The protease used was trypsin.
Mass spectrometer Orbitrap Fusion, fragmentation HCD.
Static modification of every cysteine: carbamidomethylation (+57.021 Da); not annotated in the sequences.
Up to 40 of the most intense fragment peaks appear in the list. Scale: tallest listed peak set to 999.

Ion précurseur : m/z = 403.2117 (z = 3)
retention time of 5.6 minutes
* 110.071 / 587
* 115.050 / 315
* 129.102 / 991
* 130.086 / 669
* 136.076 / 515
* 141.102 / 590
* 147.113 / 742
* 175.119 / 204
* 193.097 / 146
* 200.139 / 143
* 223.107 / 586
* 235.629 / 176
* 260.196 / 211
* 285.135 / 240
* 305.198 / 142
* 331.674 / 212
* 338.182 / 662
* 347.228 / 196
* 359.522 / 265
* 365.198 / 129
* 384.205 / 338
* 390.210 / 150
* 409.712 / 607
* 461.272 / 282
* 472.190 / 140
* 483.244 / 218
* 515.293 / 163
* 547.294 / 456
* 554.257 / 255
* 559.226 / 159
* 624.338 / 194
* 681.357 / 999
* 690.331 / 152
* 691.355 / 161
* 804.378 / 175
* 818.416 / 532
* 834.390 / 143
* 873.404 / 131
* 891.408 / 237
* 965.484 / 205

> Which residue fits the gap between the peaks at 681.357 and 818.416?
The gap amounts to 137.059; the matching residue is histidine (H) at residue mass 137.059.

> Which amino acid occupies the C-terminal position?
It is lysine (K).

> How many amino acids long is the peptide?
Residue count: 9.

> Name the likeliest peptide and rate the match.
K[+114.0429]FHGYNSLK 0.99

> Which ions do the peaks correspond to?
681.357: y6
129.102: y1-H2O
147.113: y1
130.086: y1-NH3
409.712: y7^2+
110.071: immonium H
818.416: y7
136.076: immonium Y
461.272: y4
285.135: int. FH
483.244: y8^2+
260.196: y2
965.484: y8
347.228: y3
624.338: y5
390.210: b2
472.190: int. HGYN